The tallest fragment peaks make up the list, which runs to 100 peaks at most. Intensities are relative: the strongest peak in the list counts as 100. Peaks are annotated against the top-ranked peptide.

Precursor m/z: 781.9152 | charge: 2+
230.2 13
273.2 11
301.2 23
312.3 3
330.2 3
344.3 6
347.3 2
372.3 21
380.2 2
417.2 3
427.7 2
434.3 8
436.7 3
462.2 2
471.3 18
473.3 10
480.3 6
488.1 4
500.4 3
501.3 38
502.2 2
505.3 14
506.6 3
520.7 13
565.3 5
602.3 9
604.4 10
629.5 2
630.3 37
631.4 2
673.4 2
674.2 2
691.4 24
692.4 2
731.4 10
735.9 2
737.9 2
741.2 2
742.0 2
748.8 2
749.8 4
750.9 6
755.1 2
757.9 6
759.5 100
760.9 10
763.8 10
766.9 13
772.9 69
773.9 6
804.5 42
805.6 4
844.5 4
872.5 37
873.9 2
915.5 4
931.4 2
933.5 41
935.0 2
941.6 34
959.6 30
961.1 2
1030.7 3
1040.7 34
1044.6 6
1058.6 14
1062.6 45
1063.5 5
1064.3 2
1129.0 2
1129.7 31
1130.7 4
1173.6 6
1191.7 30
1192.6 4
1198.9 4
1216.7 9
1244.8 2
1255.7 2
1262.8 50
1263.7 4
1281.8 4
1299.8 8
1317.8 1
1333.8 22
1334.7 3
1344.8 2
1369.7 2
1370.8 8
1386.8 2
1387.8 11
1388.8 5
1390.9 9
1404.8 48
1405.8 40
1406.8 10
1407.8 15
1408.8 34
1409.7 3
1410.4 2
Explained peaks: 434.3 is y4, 505.3 is y5, 604.4 is y6, 691.4 is y7, 804.5 is y8, 933.5 is y9, 1062.6 is y10, 1191.7 is y11, 1262.8 is y12, 301.2 is b1, 372.3 is b2, 501.3 is b3, 630.3 is b4, 759.5 is b5, 872.5 is b6, 959.6 is b7, 1058.6 is b8, 1129.7 is b9, 1216.7 is b10, 330.2 is y3-17, 417.2 is y4-17, 915.5 is y9-18, 1044.6 is y10-18, 1173.6 is y11-18, 941.6 is b7-18, 1299.8 is b11-18, 1370.8 is b12-18, 273.2 is a1, 344.3 is a2, 473.3 is a3, 602.3 is a4, 731.4 is a5, 844.5 is a6, 772.9 is prec-18^2, 502.2 is b3 iso1, 631.4 is b4 iso1, 692.4 is y7 iso1, 805.6 is y8 iso1, 1063.5 is y10 iso1, 1130.7 is b9 iso1, 1192.6 is y11 iso1, 1263.7 is y12 iso1
Peptide matches:
#1 [+229.1629]-AAEEELSVASTAR | secure, 99%
Calculated mass: 1561.8151 Da; Precursor error: +0.5 ppm; Matched intensity: 66%; Cleavages seen: 10 of 12; Taxon: Paratrimastix pyriformis

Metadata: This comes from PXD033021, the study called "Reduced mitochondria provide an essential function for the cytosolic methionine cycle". Derived from Paratrimastix pyriformis. The sample: material: cells; tmt channels: differential centrifugation subcellular fractions (LOPIT). Enzyme used for proteolysis: trypsin. These are CID spectra acquired on Orbitrap Fusion. Low-resolution MS/MS; allow 0.5 m/z on fragment masses.